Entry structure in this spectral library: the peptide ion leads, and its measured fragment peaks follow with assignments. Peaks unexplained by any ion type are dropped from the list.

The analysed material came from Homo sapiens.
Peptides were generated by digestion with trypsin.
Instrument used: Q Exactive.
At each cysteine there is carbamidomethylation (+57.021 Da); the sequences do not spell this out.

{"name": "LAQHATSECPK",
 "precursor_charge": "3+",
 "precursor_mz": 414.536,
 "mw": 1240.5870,
 "productMz": [929.408,792.356,721.319,620.268,564.758,533.236,520.730,520.236,465.211,456.203,408.198,404.194,337.162,302.123,244.165,226.155,209.103,200.103,185.128,157.134,147.113,129.102,110.072,101.071],
 "intensity": [21.8,58.3,57.8,30.4,46.3,5.7,36.1,34.7,100.0,25.6,12.7,25.0,39.4,6.8,76.7,21.4,24.2,20.2,20.6,62.6,16.6,26.2,77.1,7.2],
 "annotation": ["y(8)","y(7)","y(6)","y(5)","y(10)++","y(4)","y(9)-NH3++","y(9)-H2O++","y(8)++","y(8)-H2O++","int(AQHA)","y(3)","int(AQH)","y(5)-NH3++","y(2)","y(2)-H2O","int(HA)","int(AQ)","b(2)","a(2)","y(1)","y(1)-H2O","imm(H)","imm(Q)"]}
Probability: 0.99